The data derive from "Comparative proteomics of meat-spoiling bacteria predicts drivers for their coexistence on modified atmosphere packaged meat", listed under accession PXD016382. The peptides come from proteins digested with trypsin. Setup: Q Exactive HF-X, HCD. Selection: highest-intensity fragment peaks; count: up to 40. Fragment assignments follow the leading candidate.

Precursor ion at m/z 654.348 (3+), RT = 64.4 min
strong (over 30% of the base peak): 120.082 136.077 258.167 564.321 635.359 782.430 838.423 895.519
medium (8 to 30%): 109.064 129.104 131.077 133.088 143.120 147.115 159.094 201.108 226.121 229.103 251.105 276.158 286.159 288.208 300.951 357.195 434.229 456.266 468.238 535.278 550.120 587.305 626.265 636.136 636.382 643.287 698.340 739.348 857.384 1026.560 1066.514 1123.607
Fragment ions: y2 +LR 288.208, y4 +FE 564.321, y5 +A 635.359, y6 +F 782.430, y7 +L 895.519, y8 +M 1026.560, y9 +P 1123.607, b6 739.348, b7 +V 838.423, b8^2 +P 468.238, b9 +M 1066.514, internal PM-CO 201.108, internal PM 229.103, immonium F 120.082, immonium Y 136.077
Rank 1: YADKFNVPMLFAFELR, probability 99%
Calculated mass: 1959.9917 Da
Matched intensity: 57%
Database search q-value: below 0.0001
Order not fixed by the main ion series: Y1-N6, F13-E14, L15-R16